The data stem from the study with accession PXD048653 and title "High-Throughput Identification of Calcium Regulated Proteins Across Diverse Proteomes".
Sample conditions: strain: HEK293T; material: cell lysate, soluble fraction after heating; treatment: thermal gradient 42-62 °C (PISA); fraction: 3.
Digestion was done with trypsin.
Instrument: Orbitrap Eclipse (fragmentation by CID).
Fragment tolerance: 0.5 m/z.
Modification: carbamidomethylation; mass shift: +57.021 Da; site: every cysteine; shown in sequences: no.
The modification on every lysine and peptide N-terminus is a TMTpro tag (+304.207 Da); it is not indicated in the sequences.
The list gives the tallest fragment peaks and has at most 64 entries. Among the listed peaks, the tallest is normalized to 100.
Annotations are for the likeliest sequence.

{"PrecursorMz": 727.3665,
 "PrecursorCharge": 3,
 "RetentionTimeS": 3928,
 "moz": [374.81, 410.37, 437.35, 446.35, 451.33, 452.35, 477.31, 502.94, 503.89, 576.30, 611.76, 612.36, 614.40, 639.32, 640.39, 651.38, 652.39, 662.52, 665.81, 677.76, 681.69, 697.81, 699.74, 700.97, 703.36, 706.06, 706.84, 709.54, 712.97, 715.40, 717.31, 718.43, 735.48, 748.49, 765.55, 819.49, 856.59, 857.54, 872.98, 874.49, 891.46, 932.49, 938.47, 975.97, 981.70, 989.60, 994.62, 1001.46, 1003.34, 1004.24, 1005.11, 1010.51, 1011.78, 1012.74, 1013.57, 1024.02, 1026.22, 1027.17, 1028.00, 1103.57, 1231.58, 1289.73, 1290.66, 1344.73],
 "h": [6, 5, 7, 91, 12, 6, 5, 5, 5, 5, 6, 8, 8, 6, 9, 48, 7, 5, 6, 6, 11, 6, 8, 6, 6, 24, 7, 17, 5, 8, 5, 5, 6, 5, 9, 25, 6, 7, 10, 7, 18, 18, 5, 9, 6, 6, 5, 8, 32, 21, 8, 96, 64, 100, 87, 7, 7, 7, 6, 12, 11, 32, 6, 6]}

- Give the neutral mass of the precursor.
  The value is 2179.078 Da, the product of (m/z − 1.00728) and 3.

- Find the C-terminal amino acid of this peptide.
  Arginine, written R.

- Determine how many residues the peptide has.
  15 residues.

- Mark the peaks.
  446.35 y6++, 477.31 y3-NH3, 639.32 y4-H2O, 640.39 y4-NH3, 651.38 b3, 652.39 b3 iso1, 681.69 y10++, 748.49 b4, 765.55 y12++, 819.49 b5, 872.98 y14++, 874.49 y6-NH3, 891.46 y6, 932.49 b6, 1003.34 b14++, 1103.57 y8-NH3, 1231.58 y9-NH3, 1289.73 b9, 1290.66 b9 iso1

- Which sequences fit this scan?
  MTNPAIQNDFSYYRR
Match probability: 0.99

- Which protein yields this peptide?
  CYFIP-related Rac1 interactor B (CYRIB, Q9NUQ9), residues 147 to 161.

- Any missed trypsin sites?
  1, after R14.

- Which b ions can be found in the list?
  b3, b4, b5, b6, b9 and b14.